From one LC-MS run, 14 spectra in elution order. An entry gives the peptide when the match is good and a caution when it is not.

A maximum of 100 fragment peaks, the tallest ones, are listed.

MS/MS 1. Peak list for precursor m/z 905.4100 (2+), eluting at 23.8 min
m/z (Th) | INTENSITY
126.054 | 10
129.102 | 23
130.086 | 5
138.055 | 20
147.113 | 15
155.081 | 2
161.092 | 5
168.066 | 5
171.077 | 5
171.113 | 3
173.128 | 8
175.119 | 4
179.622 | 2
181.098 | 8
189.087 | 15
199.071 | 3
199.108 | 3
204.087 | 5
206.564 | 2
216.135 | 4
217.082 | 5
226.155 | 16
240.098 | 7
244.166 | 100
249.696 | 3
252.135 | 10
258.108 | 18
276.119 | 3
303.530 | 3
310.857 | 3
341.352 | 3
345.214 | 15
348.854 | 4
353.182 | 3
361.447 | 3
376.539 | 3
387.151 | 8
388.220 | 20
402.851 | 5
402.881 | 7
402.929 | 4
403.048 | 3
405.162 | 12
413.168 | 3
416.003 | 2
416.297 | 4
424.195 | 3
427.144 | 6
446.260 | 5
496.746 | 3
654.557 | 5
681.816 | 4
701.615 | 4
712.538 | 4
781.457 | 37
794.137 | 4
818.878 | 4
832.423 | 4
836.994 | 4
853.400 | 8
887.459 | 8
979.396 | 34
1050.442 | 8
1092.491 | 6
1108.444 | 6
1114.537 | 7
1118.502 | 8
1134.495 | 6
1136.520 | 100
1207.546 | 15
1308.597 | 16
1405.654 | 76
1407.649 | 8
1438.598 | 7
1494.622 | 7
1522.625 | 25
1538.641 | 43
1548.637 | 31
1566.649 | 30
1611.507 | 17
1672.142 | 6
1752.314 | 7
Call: TSSEPTAPADEQQTTPK and a sodium ion in place of a proton (+21.982 Da), position not fixed by the fragments
Est. probability: 90%
Next best: -
Protein match: LLGL domain-containing protein (A0A5K4FD99) | Organism: Schistosoma mansoni | Neutral mass: 1808.805 Da
Assignments: 129.102 (y1-H2O); 130.086 (y1-NH3); 147.113 (y1); 161.092 (a2); 171.077 (b2-H2O); 171.113 (int. PT-CO); 181.098 (int. PT-H2O); 189.087 (b2); 199.071 (int. SE-H2O); 199.108 (int. PT); 217.082 (int. SE); 226.155 (y2-H2O); 244.166 (y2); 258.108 (b3-H2O); 276.119 (b3); 345.214 (y3); 387.151 (b4-H2O); 405.162 (b4); 446.260 (y4); 853.400 (y7); 1108.444 (b11); 1118.502 (y10-H2O); 1136.520 (y10); 1207.546 (y11); 1308.597 (y12); 1405.654 (y13); 1548.637 (b15-H2O); 1566.649 (b15)

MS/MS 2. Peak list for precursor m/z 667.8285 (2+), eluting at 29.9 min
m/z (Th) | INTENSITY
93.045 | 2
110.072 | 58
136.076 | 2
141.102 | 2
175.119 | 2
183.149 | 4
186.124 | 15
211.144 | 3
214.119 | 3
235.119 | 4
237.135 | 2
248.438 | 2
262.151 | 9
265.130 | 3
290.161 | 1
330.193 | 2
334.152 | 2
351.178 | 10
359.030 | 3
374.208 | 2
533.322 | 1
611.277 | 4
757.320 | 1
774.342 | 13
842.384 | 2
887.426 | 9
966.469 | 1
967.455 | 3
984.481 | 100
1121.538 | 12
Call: [Carbamidomethyl]-GVHPIYYGESR
Est. probability: 70%
Next best: anything else [30%]
Neutral mass: 1333.642 Da
Assignments: 110.072 (imm H); 136.076 (imm Y); 175.119 (y1); 183.149 (int. PI-CO); 186.124 (a2); 211.144 (int. PI); 214.119 (b2); 235.119 (int. HP); 237.135 (int. VH); 262.151 (y2); 351.178 (b3); 374.208 (int. PIY); 611.277 (y5); 757.320 (y6-NH3); 774.342 (y6); 966.469 (y8-H2O); 967.455 (y8-NH3); 984.481 (y8); 1121.538 (y9)

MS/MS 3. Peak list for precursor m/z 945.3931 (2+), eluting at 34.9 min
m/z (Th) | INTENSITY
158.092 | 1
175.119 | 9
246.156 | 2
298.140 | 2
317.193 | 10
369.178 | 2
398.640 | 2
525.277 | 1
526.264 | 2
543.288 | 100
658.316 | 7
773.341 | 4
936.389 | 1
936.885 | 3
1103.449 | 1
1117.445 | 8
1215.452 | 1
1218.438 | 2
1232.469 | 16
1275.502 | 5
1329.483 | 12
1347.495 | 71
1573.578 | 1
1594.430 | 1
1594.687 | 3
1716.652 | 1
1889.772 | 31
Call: EGLSQSYTNDDDPEAAR, carrying a sodium ion in place of a proton (+21.982 Da) at an undetermined site
Est. probability: 40%
Next best: anything else [60%]
Neutral mass: 1888.772 Da
Assignments: 158.092 (y1-NH3); 175.119 (y1); 246.156 (y2); 298.140 (int. PEA); 317.193 (y3); 369.178 (int. PEAA); 525.277 (y5-H2O); 526.264 (y5-NH3); 543.288 (y5); 658.316 (y6); 773.341 (y7); 936.389 (prec-H2O++); 936.885 (prec-NH3++); 1117.445 (b10); 1215.452 (b11-NH3); 1232.469 (b11); 1329.483 (b12-H2O); 1347.495 (b12); 1573.578 (b14); 1889.772 (prec)

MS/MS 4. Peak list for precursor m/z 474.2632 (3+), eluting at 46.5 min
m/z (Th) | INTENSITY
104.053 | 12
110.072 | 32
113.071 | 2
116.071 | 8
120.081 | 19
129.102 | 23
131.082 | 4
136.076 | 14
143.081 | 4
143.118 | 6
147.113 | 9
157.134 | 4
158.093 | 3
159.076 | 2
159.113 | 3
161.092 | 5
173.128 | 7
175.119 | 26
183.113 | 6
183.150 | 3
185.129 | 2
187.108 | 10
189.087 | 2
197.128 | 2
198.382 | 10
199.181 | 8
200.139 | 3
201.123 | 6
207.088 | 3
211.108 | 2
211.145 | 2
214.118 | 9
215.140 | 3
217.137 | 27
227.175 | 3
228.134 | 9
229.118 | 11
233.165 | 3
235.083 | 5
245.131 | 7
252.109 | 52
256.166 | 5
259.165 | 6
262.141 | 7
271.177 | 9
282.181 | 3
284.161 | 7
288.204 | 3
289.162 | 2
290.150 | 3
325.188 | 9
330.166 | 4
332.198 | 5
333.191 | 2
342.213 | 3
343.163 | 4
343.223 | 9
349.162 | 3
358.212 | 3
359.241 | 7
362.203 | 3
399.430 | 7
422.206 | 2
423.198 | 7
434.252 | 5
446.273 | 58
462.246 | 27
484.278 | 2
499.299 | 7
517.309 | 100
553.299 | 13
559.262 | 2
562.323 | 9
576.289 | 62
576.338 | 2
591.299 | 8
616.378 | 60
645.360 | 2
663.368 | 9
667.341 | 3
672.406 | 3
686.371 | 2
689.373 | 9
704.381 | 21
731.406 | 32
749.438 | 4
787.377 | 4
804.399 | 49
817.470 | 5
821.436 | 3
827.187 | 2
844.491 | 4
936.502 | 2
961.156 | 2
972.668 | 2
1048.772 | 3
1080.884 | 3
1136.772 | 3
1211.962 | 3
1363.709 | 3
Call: HNPINLDVASAIR picked at isotope +1
Est. probability: 99%
Next best: -
Bonds covered: 11 of 12 | Neutral mass: 1419.768 Da (M+1 peak)
Assignments: 110.072 (imm H); 131.082 (int. AS-CO); 157.134 (int. AI-CO); 158.093 (y1-NH3); 159.076 (int. AS); 175.119 (y1); 183.150 (int. PI-CO); 185.129 (int. AI); 200.139 (int. IN-CO); 201.123 (int. LD-CO); 211.145 (int. PI); 228.134 (int. IN); 229.118 (int. LD); 235.083 (b2-NH3); 252.109 (b2); 271.177 (y2-NH3); 288.204 (y2); 325.188 (int. NPI); 342.213 (y3-NH3); 343.163 (int. NLD); 349.162 (b3); 359.241 (y3); 434.252 (a4); 446.273 (y4); 462.246 (b4); 499.299 (y5-H2O); 517.309 (y5); 553.299 (int. PINLD); 559.262 (b5-NH3); 576.289 (b5); 616.378 (y6); 689.373 (b6); 731.406 (y7); 787.377 (b7-NH3); 804.399 (b7); 844.491 (y8)

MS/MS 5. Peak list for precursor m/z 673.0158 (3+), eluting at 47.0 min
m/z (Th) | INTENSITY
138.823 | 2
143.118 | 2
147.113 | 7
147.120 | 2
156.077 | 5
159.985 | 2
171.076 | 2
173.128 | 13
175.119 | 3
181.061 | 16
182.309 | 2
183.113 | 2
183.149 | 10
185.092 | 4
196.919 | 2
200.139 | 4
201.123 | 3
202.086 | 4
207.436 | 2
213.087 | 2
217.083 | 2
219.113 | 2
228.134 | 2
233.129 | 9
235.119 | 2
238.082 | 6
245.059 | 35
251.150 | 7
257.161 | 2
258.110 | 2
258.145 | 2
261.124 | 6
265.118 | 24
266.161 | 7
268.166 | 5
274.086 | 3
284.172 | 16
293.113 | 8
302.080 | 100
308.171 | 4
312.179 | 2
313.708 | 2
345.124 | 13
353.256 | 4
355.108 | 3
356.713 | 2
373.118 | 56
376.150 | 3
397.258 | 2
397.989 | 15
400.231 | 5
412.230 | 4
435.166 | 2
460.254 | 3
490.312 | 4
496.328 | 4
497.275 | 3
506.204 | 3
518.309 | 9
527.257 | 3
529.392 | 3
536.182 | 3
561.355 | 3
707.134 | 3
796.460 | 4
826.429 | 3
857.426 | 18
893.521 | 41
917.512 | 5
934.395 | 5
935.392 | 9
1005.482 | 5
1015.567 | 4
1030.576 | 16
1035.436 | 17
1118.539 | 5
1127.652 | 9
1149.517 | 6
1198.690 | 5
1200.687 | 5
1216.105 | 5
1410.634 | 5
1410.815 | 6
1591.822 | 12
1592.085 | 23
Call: M[Oxidation]N[Ammonia-loss]GAYAPIGIHPSNVVIHK
Est. probability: 75%
Next best: anything else [25%]
Neutral mass: 2016.026 Da
Assignments: 147.113 (y1); 181.061 (b2-CH4SO); 185.092 (int. PS); 235.119 (int. HP); 238.082 (b3-CH4SO); 245.059 (b2); 251.150 (int. IH); 266.161 (y2-H2O); 268.166 (int. PIG); 274.086 (a3); 284.172 (y2); 302.080 (b3); 308.171 (int. GIH); 345.124 (a4); 355.108 (b4-H2O); 373.118 (b4); 397.258 (y3); 496.328 (y4); 497.275 (int. PSNVV); 518.309 (int. PIGIH); 536.182 (b5); 796.460 (y7); 893.521 (y8); 1030.576 (y9); 1200.687 (y11); 1410.815 (y13)

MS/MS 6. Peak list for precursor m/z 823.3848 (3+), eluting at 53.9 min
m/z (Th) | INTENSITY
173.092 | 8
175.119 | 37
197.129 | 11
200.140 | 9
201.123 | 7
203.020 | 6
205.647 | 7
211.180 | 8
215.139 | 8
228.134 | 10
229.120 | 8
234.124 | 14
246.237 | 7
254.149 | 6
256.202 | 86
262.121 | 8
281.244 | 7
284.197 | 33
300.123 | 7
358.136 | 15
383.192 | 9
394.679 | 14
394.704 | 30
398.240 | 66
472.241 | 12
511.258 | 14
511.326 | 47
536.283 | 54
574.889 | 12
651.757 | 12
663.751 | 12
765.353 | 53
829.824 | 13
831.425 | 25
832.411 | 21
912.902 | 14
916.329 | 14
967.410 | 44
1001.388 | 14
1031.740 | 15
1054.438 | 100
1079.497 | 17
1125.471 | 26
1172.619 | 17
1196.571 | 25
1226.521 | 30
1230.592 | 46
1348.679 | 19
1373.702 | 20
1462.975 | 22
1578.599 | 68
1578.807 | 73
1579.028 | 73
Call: [Carbamidomethyl]-IINLQNDC[Carbamidomethyl]TLTASSDNDGANFK
Est. probability: 40%
Next best: anything else [60%]
Neutral mass: 2467.133 Da
Assignments: 173.092 (int. TA); 197.129 (int. TL-H2O); 200.140 (int. IN-CO); 215.139 (int. TL); 228.134 (int. IN); 256.202 (a2); 284.197 (b2); 358.136 (int. QND); 398.240 (b3); 511.326 (b4); 536.283 (y5); 765.353 (y7); 967.410 (y9); 1054.438 (y10); 1125.471 (y11); 1226.521 (y12)

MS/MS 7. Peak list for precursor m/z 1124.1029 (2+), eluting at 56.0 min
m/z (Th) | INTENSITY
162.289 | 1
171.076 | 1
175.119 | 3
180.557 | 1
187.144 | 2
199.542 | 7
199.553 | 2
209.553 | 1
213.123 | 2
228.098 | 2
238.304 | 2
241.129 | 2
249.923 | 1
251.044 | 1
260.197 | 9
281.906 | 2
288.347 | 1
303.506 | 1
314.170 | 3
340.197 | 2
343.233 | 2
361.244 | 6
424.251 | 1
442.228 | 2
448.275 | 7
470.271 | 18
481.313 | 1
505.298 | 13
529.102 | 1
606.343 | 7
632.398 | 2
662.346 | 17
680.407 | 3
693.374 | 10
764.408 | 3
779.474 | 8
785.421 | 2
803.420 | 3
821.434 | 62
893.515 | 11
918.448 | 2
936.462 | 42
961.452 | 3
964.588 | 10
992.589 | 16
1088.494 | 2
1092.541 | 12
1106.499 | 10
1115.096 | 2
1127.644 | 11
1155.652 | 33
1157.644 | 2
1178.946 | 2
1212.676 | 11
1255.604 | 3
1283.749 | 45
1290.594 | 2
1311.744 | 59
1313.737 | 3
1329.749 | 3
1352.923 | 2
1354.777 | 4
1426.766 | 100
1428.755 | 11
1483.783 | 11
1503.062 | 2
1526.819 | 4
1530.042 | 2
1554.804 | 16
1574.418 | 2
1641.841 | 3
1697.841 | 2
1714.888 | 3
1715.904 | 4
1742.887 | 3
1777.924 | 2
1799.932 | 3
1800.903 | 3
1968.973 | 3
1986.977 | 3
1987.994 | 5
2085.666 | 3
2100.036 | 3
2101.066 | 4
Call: no reliable match
Neutral mass: 2246.191 Da

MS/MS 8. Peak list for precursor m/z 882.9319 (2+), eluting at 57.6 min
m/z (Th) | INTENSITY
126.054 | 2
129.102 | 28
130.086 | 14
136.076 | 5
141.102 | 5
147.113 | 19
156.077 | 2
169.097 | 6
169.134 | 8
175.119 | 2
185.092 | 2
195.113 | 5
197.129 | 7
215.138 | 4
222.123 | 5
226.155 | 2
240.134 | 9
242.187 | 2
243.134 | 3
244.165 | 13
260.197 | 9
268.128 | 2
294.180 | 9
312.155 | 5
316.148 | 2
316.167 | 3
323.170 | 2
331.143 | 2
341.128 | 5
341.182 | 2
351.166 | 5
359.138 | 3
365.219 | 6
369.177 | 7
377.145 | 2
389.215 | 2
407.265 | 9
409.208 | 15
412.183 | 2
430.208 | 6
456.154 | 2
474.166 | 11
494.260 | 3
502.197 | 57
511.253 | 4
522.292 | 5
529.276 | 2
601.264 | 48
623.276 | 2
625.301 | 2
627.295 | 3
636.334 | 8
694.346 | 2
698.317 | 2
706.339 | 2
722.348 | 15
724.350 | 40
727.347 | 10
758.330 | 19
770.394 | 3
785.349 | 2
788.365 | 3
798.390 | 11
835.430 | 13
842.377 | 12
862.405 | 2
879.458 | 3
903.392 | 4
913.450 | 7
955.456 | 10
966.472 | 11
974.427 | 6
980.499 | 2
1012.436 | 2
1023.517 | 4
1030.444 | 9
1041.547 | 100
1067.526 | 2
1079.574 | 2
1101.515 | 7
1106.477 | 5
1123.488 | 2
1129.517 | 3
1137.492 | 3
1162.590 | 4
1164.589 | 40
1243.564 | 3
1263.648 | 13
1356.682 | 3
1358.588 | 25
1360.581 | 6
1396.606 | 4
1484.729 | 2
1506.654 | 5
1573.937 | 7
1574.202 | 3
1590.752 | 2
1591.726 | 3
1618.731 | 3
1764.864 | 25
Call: M[Oxidation]GS[Dehydrated]LDVPSTGSVNDFLK
Est. probability: 55%
Next best: M[Oxidation]GSLD[Dehydrated]VPSTGSVNDFLK [35%]; anything else [10%]
Same sequence; the site is what is uncertain.
Neutral mass: 1763.849 Da
Assignments, assuming the first: 129.102 (y1-H2O); 130.086 (y1-NH3); 147.113 (y1); 222.123 (int. GS[Dehydrated]L-H2O); 240.134 (int. GS[Dehydrated]L); 242.187 (y2-H2O); 260.197 (y2); 312.155 (int. DVP); 323.170 (b4-CH4SO); 377.145 (int. NDF); 407.265 (y3); 502.197 (b5); 522.292 (y4); 601.264 (b6); 636.334 (y5); 698.317 (b7); 785.349 (b8); 879.458 (y8); 980.499 (y9); 1012.436 (b11-H2O); 1030.444 (b11); 1067.526 (y10); 1129.517 (b12); 1164.589 (y11); 1243.564 (b13); 1263.648 (y12); 1358.588 (b14); 1590.752 (a16); 1618.731 (b16)

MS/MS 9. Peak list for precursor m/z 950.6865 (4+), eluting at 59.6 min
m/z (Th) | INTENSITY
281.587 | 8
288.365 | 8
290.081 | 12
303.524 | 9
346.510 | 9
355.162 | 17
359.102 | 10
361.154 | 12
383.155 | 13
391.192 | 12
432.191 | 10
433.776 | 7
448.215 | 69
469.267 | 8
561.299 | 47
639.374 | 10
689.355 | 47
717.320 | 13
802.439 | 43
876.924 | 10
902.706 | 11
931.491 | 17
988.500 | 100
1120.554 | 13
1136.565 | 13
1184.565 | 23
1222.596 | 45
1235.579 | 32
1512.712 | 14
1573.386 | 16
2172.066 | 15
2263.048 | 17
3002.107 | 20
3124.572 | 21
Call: TQMAC[Carbamidomethyl]GGSVQTTVHGLSDNALGTC[Carbamidomethyl]ESFGEIQIGSER picked at isotope +2
Est. probability: 85%
Next best: anything else [15%]
Bonds covered: 10 of 35 | Protein match: T-complex protein 1 subunit eta (A0A3Q0KPW4) | Organism: Schistosoma mansoni | Neutral mass: 3798.717 Da (M+2 peak)
Assignments: 290.081 (int. C[Carbamidomethyl]E); 361.154 (b3); 391.192 (y3); 432.191 (b4); 448.215 (y4); 561.299 (y5); 689.355 (y6); 802.439 (y7); 931.491 (y8); 988.500 (y9); 1222.596 (y11)

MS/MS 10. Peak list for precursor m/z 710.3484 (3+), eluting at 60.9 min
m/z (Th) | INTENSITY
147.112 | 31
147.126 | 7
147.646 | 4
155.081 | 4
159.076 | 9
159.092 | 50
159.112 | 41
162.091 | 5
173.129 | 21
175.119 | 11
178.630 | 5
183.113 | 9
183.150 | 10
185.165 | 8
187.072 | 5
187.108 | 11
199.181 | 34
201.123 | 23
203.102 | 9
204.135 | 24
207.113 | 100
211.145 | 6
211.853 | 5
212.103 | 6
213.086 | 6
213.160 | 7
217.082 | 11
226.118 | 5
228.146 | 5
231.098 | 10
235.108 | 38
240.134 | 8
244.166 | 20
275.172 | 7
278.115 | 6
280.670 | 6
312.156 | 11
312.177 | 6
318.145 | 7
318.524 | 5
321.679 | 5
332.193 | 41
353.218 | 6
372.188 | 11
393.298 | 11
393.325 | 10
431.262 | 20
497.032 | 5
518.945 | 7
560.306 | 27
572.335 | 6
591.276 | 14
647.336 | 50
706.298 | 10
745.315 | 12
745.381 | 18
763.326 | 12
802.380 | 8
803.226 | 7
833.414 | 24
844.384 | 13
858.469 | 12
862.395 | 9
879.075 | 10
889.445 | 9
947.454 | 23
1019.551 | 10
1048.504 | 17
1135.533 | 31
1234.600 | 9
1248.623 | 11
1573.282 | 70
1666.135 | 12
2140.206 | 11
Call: SFTESAGTVLSTNWSEVGAGK picked at isotope +1
Est. probability: 99%
Next best: -
Bonds covered: 13 of 20 | Protein match: Putative chaperone binding protein (A0A3Q0KC80) | Organism: Schistosoma mansoni | Neutral mass: 2128.023 Da (M+1 peak)
Assignments: 147.112 (y1); 159.076 (int. SA); 159.092 (imm W); 173.129 (int. TV-CO); 183.113 (int. TV-H2O); 185.165 (int. VL-CO); 187.108 (y2-NH3); 201.123 (int. TV); 203.102 (int. TE-CO); 204.135 (y2); 207.113 (a2); 213.086 (int. TE-H2O); 213.160 (int. VL); 217.082 (int. ES); 231.098 (int. TE); 235.108 (b2); 275.172 (y3); 318.145 (b3-H2O); 332.193 (y4); 431.262 (y5); 560.306 (y6); 647.336 (y7); 763.326 (b8-H2O); 833.414 (y8); 862.395 (b9-H2O); 947.454 (y9); 1048.504 (y10); 1135.533 (y11); 1248.623 (y12)

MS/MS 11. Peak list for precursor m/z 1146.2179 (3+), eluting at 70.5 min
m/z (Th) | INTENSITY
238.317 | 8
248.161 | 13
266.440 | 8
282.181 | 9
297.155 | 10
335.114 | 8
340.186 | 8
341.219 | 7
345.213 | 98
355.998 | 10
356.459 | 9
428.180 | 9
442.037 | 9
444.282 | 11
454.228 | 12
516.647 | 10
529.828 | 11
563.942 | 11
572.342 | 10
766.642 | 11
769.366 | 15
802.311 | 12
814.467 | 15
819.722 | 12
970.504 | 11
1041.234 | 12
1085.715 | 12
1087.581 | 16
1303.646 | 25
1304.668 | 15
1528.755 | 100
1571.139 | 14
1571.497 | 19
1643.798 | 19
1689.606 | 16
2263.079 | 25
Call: INISC[Carbamidomethyl]SDTTFPELNSIDPQSEC[Carbamidomethyl]IIEQVPTK picked at isotope +1
Est. probability: 90%
Next best: -
Bonds covered: 10 of 29 | Protein match: Large ribosomal subunit protein eL6 (A0A5K4FBP0) | Organism: Schistosoma mansoni | Neutral mass: 3435.632 Da (M+1 peak)
Assignments: 248.161 (y2); 340.186 (int. PEL); 341.219 (b3); 345.213 (y3); 428.180 (int. DPQS); 444.282 (y4); 454.228 (int. PELN); 572.342 (y5); 814.467 (y7); 1087.581 (y9); 1303.646 (y11); 1528.755 (y13); 1643.798 (y14)

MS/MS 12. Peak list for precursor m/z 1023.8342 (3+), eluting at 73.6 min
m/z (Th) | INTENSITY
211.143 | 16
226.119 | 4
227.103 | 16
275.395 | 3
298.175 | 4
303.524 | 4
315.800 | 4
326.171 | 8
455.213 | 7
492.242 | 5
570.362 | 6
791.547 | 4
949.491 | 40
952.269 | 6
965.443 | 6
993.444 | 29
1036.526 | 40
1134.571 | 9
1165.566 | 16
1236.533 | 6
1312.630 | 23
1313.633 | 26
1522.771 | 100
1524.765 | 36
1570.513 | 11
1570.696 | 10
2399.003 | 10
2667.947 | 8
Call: VNDC[Carbamidomethyl]VNKYPEVEVPIFESPSLFLGC[Carbamidomethyl]R picked at isotope +1
Est. probability: 60%
Next best: anything else [40%]
Neutral mass: 3068.481 Da (M+1 peak)
Assignments: 211.143 (int. PI); 227.103 (int. PE); 298.175 (int. PSL); 326.171 (int. PEV); 455.213 (int. PEVE); 949.491 (y8); 965.443 (a8); 993.444 (b8); 1036.526 (y9); 1165.566 (y10); 1312.630 (y11); 1313.633 (y11 isotope); 1522.771 (y13)

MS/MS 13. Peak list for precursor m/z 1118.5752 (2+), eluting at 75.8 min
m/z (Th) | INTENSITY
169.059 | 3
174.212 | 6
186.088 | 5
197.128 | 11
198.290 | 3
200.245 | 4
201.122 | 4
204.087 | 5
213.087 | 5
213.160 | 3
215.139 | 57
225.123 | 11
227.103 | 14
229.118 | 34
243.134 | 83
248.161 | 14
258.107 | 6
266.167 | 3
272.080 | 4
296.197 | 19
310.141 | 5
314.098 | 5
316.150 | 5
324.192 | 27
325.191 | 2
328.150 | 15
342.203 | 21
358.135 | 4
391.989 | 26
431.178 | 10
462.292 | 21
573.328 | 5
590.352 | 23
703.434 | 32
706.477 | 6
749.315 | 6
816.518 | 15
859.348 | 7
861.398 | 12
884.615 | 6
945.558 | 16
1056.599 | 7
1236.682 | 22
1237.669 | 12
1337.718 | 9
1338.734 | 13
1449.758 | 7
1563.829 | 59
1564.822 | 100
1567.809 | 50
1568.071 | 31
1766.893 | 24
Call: ELVESDPETYQELLQTLTK
Est. probability: 90%
Next best: -
Bonds covered: 10 of 18 | Protein match: 5-demethoxyubiquinone hydroxylase, mitochondrial (G4VRU9) | Organism: Schistosoma mansoni | Neutral mass: 2235.136 Da
Assignments: 201.122 (int. VE-CO); 213.087 (int. DP); 213.160 (int. LV); 215.139 (a2); 225.123 (b2-H2O); 227.103 (int. PE); 229.118 (int. VE); 243.134 (b2); 248.161 (y2); 258.107 (int. QE); 310.141 (int. PET-H2O); 316.150 (int. VES); 324.192 (b3-H2O); 328.150 (int. PET); 342.203 (b3); 431.178 (int. VESD); 462.292 (y4); 573.328 (y5-NH3); 590.352 (y5); 703.434 (y6); 816.518 (y7); 945.558 (y8); 1056.599 (y9-NH3); 1236.682 (y10); 1449.758 (y12-NH3); 1563.829 (y13); 1564.822 (y13 isotope)

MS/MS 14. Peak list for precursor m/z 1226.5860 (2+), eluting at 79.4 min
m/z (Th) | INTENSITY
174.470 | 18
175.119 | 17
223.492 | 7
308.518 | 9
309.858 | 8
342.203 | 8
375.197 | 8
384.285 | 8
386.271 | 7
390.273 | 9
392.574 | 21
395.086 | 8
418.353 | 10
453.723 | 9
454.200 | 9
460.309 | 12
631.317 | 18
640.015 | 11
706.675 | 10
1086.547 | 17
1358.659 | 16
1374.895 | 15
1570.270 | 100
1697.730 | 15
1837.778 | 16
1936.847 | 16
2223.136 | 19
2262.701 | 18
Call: LLDLAMEC[Carbamidomethyl]FNSAENVIQQAER picked at isotope +1
Est. probability: 90%
Next best: -
Bonds covered: 6 of 20 | Neutral mass: 2451.157 Da (M+1 peak)
Assignments: 175.119 (y1); 342.203 (b3); 375.197 (y3); 631.317 (y5); 1086.547 (y9); 1358.659 (y12)

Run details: The sample derives from Schistosoma mansoni. Conditions of this sample: material: esophageal fragment; time: adult, 45 days after mouse infection. Proteins were subjected to digestion with trypsin.